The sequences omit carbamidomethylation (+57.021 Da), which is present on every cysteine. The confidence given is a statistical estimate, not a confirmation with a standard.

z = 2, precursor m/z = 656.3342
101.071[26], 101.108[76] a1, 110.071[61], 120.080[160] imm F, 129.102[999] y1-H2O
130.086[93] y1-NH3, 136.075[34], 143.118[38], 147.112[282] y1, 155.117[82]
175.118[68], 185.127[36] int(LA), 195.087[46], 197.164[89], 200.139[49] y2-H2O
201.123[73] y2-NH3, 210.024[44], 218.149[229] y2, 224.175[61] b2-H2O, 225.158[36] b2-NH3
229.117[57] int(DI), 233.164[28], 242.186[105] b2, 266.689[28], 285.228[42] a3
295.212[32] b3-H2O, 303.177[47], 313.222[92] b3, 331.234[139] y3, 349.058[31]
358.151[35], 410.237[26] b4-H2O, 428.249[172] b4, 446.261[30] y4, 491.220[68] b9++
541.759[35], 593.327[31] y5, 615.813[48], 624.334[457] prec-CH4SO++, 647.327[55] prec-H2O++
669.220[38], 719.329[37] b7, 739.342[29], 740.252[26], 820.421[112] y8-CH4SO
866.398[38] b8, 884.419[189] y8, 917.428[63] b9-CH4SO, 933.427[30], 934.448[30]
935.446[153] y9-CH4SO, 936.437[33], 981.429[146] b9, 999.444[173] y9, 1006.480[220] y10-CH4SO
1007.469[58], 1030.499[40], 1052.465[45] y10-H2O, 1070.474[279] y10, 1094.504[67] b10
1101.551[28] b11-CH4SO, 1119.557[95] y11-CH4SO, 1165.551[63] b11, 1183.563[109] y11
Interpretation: KLAN(deam)GSM(ox)FDIAK
Estimated probability: 0.99
Next best: nothing close
Modified residues: deamidation on N4 and oxidation on M7
Chemical formula: C57H94N14O19S
Calculated monoisotopic mass: 1310.6540 Da
Cleavages seen: 9 of 11
Neutral mass: 1310.654 Da
Order not fixed by the main ion series: G5-M7

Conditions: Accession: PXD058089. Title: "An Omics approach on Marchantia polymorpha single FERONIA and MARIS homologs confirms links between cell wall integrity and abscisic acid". The sample derives from Marchantia polymorpha. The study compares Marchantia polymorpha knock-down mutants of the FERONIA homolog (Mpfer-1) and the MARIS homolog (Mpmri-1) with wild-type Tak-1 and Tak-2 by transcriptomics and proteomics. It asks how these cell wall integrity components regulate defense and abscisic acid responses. Experimental condition: run type: fraction series; material: thallus with rhizoids; pooled conditions: Tak-1, Tak-2, Mpfer-1, Mpmri-1; extract: strong cation exchange fractionation; fraction: SCX fraction 7. The proteins were cleaved with trypsin. Mass spectrometer Q Exactive Plus, fragmentation HCD.